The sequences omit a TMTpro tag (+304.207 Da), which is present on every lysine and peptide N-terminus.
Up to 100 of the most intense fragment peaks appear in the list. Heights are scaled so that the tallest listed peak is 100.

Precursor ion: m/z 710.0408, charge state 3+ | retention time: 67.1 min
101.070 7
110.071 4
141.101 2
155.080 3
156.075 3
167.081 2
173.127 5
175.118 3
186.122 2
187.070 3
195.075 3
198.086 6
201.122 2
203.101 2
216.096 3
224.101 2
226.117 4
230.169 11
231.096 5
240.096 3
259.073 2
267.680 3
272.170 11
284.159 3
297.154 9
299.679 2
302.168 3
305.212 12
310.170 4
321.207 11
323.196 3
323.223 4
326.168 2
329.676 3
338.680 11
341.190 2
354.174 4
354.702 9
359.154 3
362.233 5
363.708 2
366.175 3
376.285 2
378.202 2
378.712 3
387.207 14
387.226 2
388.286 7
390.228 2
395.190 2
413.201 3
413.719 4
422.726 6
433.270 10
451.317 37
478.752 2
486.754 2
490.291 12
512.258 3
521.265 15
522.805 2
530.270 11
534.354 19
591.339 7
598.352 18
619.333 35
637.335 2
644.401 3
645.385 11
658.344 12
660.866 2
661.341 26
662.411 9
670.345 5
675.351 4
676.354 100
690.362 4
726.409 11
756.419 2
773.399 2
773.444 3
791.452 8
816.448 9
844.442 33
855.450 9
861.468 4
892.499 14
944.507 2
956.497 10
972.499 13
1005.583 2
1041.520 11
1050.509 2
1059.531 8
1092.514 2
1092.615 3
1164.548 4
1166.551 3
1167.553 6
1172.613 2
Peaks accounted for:
- y1, 451.317
- y2, 598.352
- y2(2+), 299.679
- y3, 726.409
- y3(2+), 363.708
- y4, 855.450
- y5, 956.497
- y5(2+), 478.752
- b1, 362.233
- b2, 433.270
- b3, 490.291
- b4, 619.333
- b5, 676.354
- b6, 773.399
- b7, 844.442
- b8, 972.499
- b9, 1059.531
- b10, 1172.613
- y2-64, 534.354
- y2-64(2+), 267.680
- y3-64, 662.411
- y4-64, 791.452
- y5-64, 892.499
- y6-64, 1005.583
- y7-64, 1092.615
- b5-18, 658.344
- b9-18, 1041.520
- a4, 591.339
- a7, 816.448
- a8, 944.507
- internal GP, 155.080
- internal SL-28, 173.127
- internal GE, 187.070
- internal QS-18, 198.086
- internal SL, 201.122
- internal TE-28, 203.101
- internal QS, 216.096
- internal GPA, 226.117
- internal TE, 231.096
- internal SLT-18, 284.159
- internal PAQ, 297.154
- internal SLT, 302.168
- internal GPAQ, 354.174
- internal TEQ, 359.154
- imm Q, 101.070
- tag ion, 305.212
Suggested sequence: GAGEGPAQSLTEQM(ox)K (near certain)
Elemental formula: C77[13C]14H152N20[15N]4O31S | Mass error: -5.7 ppm | Share of listed intensity explained: 65% | Bonds covered: 14 of 14 | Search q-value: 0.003

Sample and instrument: Sample details: fraction: 7. The peptides come from proteins digested with trypsin. Fragmentation by HCD.